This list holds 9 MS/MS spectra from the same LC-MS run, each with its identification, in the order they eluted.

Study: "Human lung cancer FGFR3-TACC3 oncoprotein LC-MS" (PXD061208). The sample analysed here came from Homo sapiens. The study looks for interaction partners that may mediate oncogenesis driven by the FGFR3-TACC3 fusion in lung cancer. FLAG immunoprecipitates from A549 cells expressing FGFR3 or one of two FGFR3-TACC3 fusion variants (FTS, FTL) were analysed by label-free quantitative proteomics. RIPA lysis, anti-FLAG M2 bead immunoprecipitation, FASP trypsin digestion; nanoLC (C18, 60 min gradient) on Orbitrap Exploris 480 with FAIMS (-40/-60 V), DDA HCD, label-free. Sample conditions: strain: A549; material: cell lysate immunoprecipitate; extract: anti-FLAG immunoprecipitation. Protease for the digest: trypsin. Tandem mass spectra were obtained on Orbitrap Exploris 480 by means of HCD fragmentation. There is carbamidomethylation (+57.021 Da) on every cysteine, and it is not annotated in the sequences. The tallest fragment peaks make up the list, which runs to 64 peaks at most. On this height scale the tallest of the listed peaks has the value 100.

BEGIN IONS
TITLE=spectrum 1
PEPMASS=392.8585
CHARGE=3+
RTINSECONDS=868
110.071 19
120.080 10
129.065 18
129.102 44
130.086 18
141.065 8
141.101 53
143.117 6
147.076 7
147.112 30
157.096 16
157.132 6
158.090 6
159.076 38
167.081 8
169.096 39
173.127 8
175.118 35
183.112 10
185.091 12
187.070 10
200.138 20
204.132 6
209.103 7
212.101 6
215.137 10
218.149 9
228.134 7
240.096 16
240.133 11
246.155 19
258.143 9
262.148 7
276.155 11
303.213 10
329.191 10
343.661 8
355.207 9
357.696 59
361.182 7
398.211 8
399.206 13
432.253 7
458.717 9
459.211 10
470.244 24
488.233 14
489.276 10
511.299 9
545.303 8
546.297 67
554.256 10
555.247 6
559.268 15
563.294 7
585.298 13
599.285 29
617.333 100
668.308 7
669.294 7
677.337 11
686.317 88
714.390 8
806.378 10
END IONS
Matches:
1. LEQENMEKR (0.90)
Explained intensity: 10%; Protein's organism: Homo sapiens
Ion assignments:
m/z 175.118: y1 +R
m/z 303.213: y2 +K
m/z 432.253: y3 +E
m/z 563.294: y4 +M
m/z 677.337: y5 +N
m/z 806.378: y6 +E
m/z 158.090: y1-NH3
m/z 458.717: y7-H2O²⁺
m/z 459.211: y7-NH3²⁺
m/z 215.137: a2
Probably mixed in: APAGGSLGR, charge 2, m/z 393.21; its peaks: b2 169.096, b3 240.133, y5 489.276, y6 546.297, y7 617.333, y8 714.390

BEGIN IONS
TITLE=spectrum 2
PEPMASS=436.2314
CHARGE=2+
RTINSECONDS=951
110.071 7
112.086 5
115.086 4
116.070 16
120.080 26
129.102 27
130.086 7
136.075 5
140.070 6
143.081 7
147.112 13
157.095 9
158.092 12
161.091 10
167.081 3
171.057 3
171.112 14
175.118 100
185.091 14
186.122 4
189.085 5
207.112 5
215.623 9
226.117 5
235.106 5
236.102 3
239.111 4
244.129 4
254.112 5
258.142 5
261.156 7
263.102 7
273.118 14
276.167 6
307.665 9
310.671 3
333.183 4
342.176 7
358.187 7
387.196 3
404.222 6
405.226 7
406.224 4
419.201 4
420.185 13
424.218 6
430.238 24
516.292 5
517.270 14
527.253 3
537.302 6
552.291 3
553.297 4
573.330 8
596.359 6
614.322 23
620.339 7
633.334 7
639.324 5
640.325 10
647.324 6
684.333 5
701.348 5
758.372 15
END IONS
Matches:
1. LGSPSPASR (0.99)
Explained intensity: 48%; Protein's organism: Homo sapiens
Ion assignments:
m/z 175.118: y1 +R
m/z 333.183: y3 +AS
m/z 430.238: y4 +P
m/z 215.623: y4²⁺
m/z 517.270: y5 +S
m/z 614.322: y6 +P
m/z 307.665: y6²⁺
m/z 701.348: y7 +S
m/z 758.372: y8 +G
m/z 171.112: b2 +LG
m/z 258.142: b3 +S
m/z 158.092: y1-NH3
m/z 207.112: y4-NH3²⁺
m/z 684.333: y7-NH3
m/z 342.176: y7-H2O²⁺
m/z 424.218: b5-H2O
m/z 157.095: int. SP-CO
m/z 167.081: int. SP-H2O
m/z 185.091: int. SP
m/z 112.086: immonium R-NH3

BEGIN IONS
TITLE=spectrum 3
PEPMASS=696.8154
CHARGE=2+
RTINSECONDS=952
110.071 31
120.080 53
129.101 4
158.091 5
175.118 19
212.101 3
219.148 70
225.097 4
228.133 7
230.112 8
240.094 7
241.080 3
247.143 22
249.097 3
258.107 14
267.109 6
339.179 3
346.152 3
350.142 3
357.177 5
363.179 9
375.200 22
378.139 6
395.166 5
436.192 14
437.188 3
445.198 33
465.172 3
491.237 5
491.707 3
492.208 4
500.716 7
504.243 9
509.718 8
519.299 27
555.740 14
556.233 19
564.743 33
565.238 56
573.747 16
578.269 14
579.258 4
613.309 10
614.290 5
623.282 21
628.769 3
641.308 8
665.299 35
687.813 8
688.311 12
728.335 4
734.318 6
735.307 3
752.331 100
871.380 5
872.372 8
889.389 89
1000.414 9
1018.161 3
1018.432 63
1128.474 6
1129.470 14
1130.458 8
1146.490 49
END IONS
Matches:
1. FVQEHSSSQGMR (0.99)
Explained intensity: 86%; Protein's organism: Homo sapiens
Ion assignments:
m/z 175.118: y1 +R
m/z 363.179: y3 +GM
m/z 491.237: y4 +Q
m/z 578.269: y5 +S
m/z 665.299: y6 +S
m/z 752.331: y7 +S
m/z 889.389: y8 +H
m/z 445.198: y8²⁺
m/z 1018.432: y9 +E
m/z 509.718: y9²⁺
m/z 1146.490: y10 +Q
m/z 573.747: y10²⁺
m/z 623.282: y11²⁺ +V
m/z 247.143: b2 +FV
m/z 375.200: b3 +Q
m/z 504.243: b4 +E
m/z 728.335: b6 +HS
m/z 158.091: y1-NH3
m/z 346.152: y3-NH3
m/z 734.318: y7-H2O
m/z 735.307: y7-NH3
m/z 871.380: y8-H2O
m/z 436.192: y8-H2O²⁺
m/z 1000.414: y9-H2O
m/z 500.716: y9-H2O²⁺
m/z 1128.474: y10-H2O
m/z 1129.470: y10-NH3
m/z 564.743: y10-H2O²⁺
m/z 565.238: y10-NH3²⁺
m/z 219.148: a2
m/z 687.813: precursor-H2O²⁺
m/z 225.097: int. HS
m/z 228.133: int. VQ
m/z 230.112: int. QE-CO
m/z 249.097: int. EH-H2O
m/z 258.107: int. QE
m/z 267.109: int. EH
m/z 357.177: int. VQE
m/z 395.166: int. QEH
m/z 110.071: immonium H
m/z 120.080: immonium F
m/z 688.311: precursor-H2O²⁺+i

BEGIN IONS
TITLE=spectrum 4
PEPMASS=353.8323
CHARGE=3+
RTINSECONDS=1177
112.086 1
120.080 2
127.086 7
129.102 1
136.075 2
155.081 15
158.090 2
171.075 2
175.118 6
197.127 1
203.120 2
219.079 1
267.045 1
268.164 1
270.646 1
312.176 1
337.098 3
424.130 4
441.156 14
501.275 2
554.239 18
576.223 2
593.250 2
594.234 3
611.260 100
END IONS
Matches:
1. DMVSSHVER (0.90)
Explained intensity: 6%; Protein's organism: Homo sapiens
Ion assignments:
m/z 175.118: y1 +R
m/z 270.646: y4²⁺ +HVE
m/z 158.090: y1-NH3
m/z 219.079: a2
m/z 112.086: immonium R-NH3

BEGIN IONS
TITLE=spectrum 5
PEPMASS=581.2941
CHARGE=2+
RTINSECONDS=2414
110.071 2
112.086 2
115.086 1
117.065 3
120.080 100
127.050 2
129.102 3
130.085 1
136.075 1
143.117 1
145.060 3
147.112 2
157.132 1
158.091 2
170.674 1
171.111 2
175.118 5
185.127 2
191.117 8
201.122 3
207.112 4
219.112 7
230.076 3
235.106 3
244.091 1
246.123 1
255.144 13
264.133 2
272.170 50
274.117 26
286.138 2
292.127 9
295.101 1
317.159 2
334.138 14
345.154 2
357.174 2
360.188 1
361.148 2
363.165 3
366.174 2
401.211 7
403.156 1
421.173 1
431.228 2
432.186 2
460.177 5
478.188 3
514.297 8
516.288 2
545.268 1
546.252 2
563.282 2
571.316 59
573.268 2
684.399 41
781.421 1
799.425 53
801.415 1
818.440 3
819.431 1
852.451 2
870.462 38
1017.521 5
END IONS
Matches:
1. GSFADLGLEPR (0.99)
Explained intensity: 91%; Protein's organism: Homo sapiens
Ion assignments:
m/z 175.118: y1 +R
m/z 272.170: y2 +P
m/z 401.211: y3 +E
m/z 514.297: y4 +L
m/z 571.316: y5 +G
m/z 684.399: y6 +L
m/z 799.425: y7 +D
m/z 870.462: y8 +A
m/z 1017.521: y9 +F
m/z 145.060: b2 +GS
m/z 292.127: b3 +F
m/z 363.165: b4 +A
m/z 478.188: b5 +D
m/z 158.091: y1-NH3
m/z 255.144: y2-NH3
m/z 781.421: y7-H2O
m/z 852.451: y8-H2O
m/z 127.050: b2-H2O
m/z 274.117: b3-H2O
m/z 345.154: b4-H2O
m/z 460.177: b5-H2O
m/z 573.268: b6-H2O
m/z 117.065: a2
m/z 264.133: a3
m/z 143.117: int. LG-CO
m/z 171.111: int. LG
m/z 191.117: int. FA-CO
m/z 207.112: int. SF-CO
m/z 219.112: int. FA
m/z 235.106: int. SF
m/z 286.138: int. DLG
m/z 334.138: int. FAD
m/z 357.174: int. ADLG
m/z 112.086: immonium R-NH3
m/z 120.080: immonium F

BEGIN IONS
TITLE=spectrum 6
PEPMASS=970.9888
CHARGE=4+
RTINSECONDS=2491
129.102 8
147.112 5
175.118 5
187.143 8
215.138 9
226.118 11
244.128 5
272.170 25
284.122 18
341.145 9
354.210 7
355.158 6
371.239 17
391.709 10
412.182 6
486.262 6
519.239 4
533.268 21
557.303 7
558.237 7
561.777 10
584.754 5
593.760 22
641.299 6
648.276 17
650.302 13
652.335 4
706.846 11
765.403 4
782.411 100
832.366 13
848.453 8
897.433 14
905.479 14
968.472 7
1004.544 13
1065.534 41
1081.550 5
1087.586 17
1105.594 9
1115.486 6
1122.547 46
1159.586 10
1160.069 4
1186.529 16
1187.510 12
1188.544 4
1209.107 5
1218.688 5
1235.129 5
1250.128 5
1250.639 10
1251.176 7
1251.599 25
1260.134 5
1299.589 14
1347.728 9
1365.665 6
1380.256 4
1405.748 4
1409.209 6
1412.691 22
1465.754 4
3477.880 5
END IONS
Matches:
1. SSDKTEPSPGEAILPQKPSPNVGVTLEGPADPQADVPR (0.99)
Explained intensity: 77%; Protein's organism: Homo sapiens
Ion assignments:
m/z 175.118: y1 +R
m/z 272.170: y2 +P
m/z 371.239: y3 +V
m/z 486.262: y4 +D
m/z 557.303: y5 +A
m/z 782.411: y7 +PQ
m/z 391.709: y7²⁺
m/z 897.433: y8 +D
m/z 968.472: y9 +A
m/z 1065.534: y10 +P
m/z 533.268: y10²⁺
m/z 1122.547: y11 +G
m/z 561.777: y11²⁺
m/z 1251.599: y12 +E
m/z 1235.129: y24²⁺
m/z 519.239: b5
m/z 648.276: b6 +E
m/z 832.366: b8 +PS
m/z 1115.486: b11 +PGE
m/z 558.237: b11²⁺
m/z 1186.529: b12 +A
m/z 593.760: b12²⁺
m/z 1299.589: b13 +I
m/z 650.302: b13²⁺
m/z 1412.691: b14 +L
m/z 706.846: b14²⁺
m/z 354.210: y3-NH3
m/z 584.754: b12-H2O²⁺
m/z 641.299: b13-H2O²⁺
m/z 1250.128: b25-H2O²⁺
m/z 1250.639: b25-NH3²⁺
m/z 187.143: int. TL-CO
m/z 215.138: int. TL
m/z 226.118: int. PQ
m/z 244.128: int. DK
m/z 284.122: int. PGE
m/z 341.145: int. DPQ
m/z 355.158: int. PGEA
m/z 412.182: int. ADPQ

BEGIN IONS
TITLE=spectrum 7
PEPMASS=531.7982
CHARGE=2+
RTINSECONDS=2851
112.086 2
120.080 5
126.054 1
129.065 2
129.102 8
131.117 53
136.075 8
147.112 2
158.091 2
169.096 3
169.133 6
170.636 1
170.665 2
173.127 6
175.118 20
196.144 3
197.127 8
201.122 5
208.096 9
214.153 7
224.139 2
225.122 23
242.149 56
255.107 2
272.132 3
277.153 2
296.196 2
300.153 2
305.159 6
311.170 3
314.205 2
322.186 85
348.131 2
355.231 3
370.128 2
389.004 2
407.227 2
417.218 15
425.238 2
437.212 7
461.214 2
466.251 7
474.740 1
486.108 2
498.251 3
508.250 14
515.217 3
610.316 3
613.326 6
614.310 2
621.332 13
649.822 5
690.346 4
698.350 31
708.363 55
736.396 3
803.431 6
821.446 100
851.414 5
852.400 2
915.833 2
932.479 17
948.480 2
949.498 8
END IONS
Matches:
1. LQLSLADFR (0.99)
Explained intensity: 69%; Protein's organism: Homo sapiens
Ion assignments:
m/z 175.118: y1 +R
m/z 322.186: y2 +F
m/z 437.212: y3 +D
m/z 508.250: y4 +A
m/z 621.332: y5 +L
m/z 311.170: y5²⁺
m/z 708.363: y6 +S
m/z 821.446: y7 +L
m/z 949.498: y8 +Q
m/z 242.149: b2 +LQ
m/z 355.231: b3 +L
m/z 158.091: y1-NH3
m/z 305.159: y2-NH3
m/z 690.346: y6-H2O
m/z 803.431: y7-H2O
m/z 932.479: y8-NH3
m/z 466.251: y8-H2O²⁺
m/z 224.139: b2-H2O
m/z 225.122: b2-NH3
m/z 425.238: b4-NH3
m/z 214.153: a2
m/z 173.127: int. LS-CO
m/z 201.122: int. LS
m/z 296.196: int. LSL-H2O
m/z 300.153: int. LAD
m/z 314.205: int. LSL
m/z 112.086: immonium R-NH3
m/z 120.080: immonium F

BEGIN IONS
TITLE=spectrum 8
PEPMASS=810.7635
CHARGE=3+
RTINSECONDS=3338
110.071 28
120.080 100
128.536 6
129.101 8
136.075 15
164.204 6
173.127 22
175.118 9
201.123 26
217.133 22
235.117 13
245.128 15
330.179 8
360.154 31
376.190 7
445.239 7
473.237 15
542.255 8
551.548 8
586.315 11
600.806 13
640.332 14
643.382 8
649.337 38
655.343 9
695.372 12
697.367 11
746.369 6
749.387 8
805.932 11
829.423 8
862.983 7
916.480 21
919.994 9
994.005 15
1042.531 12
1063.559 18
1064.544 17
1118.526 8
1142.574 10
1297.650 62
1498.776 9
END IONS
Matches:
1. LSFPFDLLSLPHFSGEQIVQR (0.99)
Explained intensity: 76%; Protein's organism: Homo sapiens
Ion assignments:
m/z 175.118: y1 +R
m/z 643.382: y5
m/z 916.480: y8 +SGE
m/z 1063.559: y9 +F
m/z 600.806: y10²⁺ +H
m/z 1297.650: y11 +P
m/z 649.337: y11²⁺
m/z 749.387: y13²⁺ +SL
m/z 805.932: y14²⁺ +L
m/z 919.994: y16²⁺ +DL
m/z 201.123: b2 +LS
m/z 445.239: b4 +FP
m/z 1064.544: b19²⁺
m/z 640.332: y11-H2O²⁺
m/z 697.367: y12-NH3²⁺
m/z 330.179: b3-H2O
m/z 173.127: a2
m/z 217.133: int. FP-CO
m/z 235.117: int. PH
m/z 245.128: int. FP
m/z 360.154: int. PFD
m/z 473.237: int. PFDL
m/z 110.071: immonium H
m/z 120.080: immonium F

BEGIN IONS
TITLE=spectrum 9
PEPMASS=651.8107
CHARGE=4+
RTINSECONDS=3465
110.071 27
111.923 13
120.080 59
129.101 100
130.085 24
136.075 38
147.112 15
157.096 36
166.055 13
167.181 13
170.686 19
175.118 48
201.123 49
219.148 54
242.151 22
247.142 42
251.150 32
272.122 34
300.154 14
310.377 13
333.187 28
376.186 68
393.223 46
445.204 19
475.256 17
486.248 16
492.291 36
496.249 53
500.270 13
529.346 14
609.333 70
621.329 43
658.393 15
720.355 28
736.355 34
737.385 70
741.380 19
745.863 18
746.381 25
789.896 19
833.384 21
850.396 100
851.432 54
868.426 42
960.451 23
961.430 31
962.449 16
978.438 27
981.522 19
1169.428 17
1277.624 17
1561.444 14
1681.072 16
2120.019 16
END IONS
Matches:
1. GVDLDQLLDM[Oxidation]SYEQLMQLYSAR (0.90)
Explained intensity: 36%; Protein's organism: Homo sapiens
Ion assignments:
m/z 175.118: y1 +R
m/z 333.187: y3 +SA
m/z 496.249: y4 +Y
m/z 609.333: y5 +L
m/z 737.385: y6 +Q
m/z 868.426: y7 +M
m/z 981.522: y8 +L
m/z 157.096: b2 +GV
m/z 272.122: b3 +D
m/z 741.380: b7
m/z 720.355: y6-NH3
m/z 736.355: y12-NH3²⁺
m/z 129.101: a2
m/z 136.075: immonium Y
Probably mixed in: VFEVSLADLQNDEVAFR, charge 3, m/z 651.33; its peaks: b2 247.142, b3 376.186, y3 393.223, b4 475.256, y4 492.291, y5 621.329, y7 850.396